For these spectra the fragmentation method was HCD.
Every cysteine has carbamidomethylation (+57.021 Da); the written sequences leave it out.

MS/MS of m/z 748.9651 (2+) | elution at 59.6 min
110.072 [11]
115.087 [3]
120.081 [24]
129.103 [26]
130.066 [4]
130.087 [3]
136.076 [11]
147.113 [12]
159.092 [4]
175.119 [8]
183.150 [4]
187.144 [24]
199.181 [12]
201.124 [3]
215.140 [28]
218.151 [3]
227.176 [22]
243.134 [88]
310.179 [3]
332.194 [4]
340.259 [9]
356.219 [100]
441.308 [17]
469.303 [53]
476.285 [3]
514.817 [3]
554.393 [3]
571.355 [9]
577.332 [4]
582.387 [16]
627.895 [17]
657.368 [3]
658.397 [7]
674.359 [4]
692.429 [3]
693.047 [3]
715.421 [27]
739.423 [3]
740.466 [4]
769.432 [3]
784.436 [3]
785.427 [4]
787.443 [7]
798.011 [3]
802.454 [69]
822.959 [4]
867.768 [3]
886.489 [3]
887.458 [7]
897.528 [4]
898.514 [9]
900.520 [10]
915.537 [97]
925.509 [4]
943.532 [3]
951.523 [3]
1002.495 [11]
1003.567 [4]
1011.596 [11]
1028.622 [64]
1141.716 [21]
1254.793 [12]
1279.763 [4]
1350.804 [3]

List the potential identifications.
#1 IELLILSGARVNAK	almost certain

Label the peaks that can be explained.
129.103: y(1)-H2O | 130.087: y(1)-NH3 | 147.113: y(1) | 199.181: internal LL-CO | 201.124: y(2)-NH3 | 215.140: a(2) | 218.151: y(2) | 227.176: internal LL | 243.134: b(2) | 332.194: y(3) | 340.259: internal LLI | 356.219: b(3) | 441.308: a(4) | 469.303: b(4) | 514.817: y(10)^2 | 554.393: a(5) | 571.355: y(11)^2 | 582.387: b(5) | 627.895: y(12)^2 | 658.397: y(6) | 692.429: y(13)^2 | 715.421: y(7) | 784.436: y(8)-H2O | 785.427: y(8)-NH3 | 802.454: y(8) | 897.528: y(9)-H2O | 898.514: y(9)-NH3 | 915.537: y(9) | 1011.596: y(10)-NH3 | 1028.622: y(10) | 1141.716: y(11) | 1254.793: y(12) | 1279.763: b(12) | 1350.804: b(13)

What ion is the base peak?
That peak, m/z 356.219, is b(3): the first 3 residues (IEL), charge 1+.

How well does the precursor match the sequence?
The calculated m/z comes out at 748.9616, for an error of +4.7 ppm.